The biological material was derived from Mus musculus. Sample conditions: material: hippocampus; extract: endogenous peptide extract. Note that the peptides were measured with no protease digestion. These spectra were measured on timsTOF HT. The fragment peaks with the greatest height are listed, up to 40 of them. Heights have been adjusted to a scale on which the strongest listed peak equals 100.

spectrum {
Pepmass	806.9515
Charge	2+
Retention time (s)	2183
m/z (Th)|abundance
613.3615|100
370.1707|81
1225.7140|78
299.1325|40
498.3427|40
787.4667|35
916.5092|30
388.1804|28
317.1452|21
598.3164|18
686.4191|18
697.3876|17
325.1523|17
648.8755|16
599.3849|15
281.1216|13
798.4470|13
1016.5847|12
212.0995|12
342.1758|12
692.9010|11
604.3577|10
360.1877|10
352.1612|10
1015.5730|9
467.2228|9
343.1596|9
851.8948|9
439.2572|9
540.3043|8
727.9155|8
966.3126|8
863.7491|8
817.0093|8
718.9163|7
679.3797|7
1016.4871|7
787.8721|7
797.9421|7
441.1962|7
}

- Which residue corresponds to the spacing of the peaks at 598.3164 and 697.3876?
  Gap of 99.0712 observed, consistent with residue mass 99.0684 for valine (V).

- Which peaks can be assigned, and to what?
  212.0995 (b3-H2O), 299.1325 (b4-H2O), 317.1452 (b4), 360.1877 (a5), 370.1707 (b5-H2O), 388.1804 (b5), 439.2572 (int. PLVE), 467.2228 (b6-H2O), 498.3427 (y4), 540.3043 (int. PLVET), 598.3164 (b7), 599.3849 (y5), 604.3577 (y11-H2O++), 613.3615 (y11++), 648.8755 (y12++), 679.3797 (b8-H2O), 686.4191 (y6), 697.3876 (b8), 718.9163 (y14-H2O++), 727.9155 (y14++), 787.4667 (y7), 797.9421 (p-H2O++), 798.4470 (p-H2O++ 13C), 916.5092 (y8), 1015.5730 (y9), 1016.5847 (y9 13C), 1225.7140 (y11)

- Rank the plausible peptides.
  SAASAPLVETSTPLRL
Estimated confidence: secure, 99%

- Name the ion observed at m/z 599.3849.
  That's y5 at m/z 599.3849, in other words the last 5 residues (TPLRL), charge 1+.